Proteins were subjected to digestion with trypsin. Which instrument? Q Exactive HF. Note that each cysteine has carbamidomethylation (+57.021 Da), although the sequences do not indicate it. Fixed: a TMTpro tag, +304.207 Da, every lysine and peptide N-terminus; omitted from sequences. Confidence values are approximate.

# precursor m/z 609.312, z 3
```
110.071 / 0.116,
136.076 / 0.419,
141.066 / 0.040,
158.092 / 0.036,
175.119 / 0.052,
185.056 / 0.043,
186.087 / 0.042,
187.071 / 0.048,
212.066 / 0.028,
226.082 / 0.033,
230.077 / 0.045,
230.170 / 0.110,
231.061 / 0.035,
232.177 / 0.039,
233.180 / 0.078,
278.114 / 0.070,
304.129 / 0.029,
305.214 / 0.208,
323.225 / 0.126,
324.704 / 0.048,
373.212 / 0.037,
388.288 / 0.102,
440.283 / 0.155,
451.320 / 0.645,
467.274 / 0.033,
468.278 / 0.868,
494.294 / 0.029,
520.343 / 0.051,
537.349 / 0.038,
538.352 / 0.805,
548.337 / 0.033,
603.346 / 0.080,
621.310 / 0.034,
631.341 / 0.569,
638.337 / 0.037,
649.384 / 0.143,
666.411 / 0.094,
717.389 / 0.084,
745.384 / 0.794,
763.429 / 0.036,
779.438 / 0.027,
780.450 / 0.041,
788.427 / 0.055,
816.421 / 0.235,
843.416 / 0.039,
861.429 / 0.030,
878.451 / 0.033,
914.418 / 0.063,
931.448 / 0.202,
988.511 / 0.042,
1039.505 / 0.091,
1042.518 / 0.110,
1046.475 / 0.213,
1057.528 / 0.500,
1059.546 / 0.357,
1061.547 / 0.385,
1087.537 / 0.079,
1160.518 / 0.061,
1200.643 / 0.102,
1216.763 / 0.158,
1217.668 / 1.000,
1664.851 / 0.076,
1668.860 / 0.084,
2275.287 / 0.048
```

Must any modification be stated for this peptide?
No modifications to list.

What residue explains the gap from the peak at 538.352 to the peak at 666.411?
The gap equals 128.059 and corresponds to glutamine (Q), which has a residue mass of 128.059.

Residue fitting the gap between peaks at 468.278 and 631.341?
gap=163.063; residue=tyrosine (Y); residue mass=163.063

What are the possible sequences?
{"YYNADDNQSK": 0.99}

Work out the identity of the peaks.
451.320 (y1 +K) | 538.352 (y2 +S) | 666.411 (y3 +Q) | 780.450 (y4 +N) | 468.278 (b1 +Y) | 631.341 (b2 +Y) | 745.384 (b3 +N) | 816.421 (b4 +A) | 931.448 (b5 +D) | 1046.475 (b6 +D) | 1160.518 (b7 +N) | 520.343 (y2-H2O) | 649.384 (y3-NH3) | 324.704 (y3-H2O 2+) | 763.429 (y4-NH3) | 878.451 (y5-NH3) | 914.418 (b5-NH3) | 440.283 (a1) | 603.346 (a2) | 717.389 (a3) | 788.427 (a4) | 158.092 (int(NA-CO)) | 186.087 (int(NA)) | 187.071 (int(AD)) | 230.077 (int(DN)) | 231.061 (int(DD)) | 278.114 (int(YN)) | 136.076 (imm Y) | 305.214 (tag ion)

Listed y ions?
y1, y2, y3 and y4.

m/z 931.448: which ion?
The peak at m/z 931.448 comes from b5, that is, the first 5 residues (YYNAD), charge 1+.

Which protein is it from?
Nuclear receptor coactivator 7 (Ncoa7, F1LWN1), residues 88 to 97.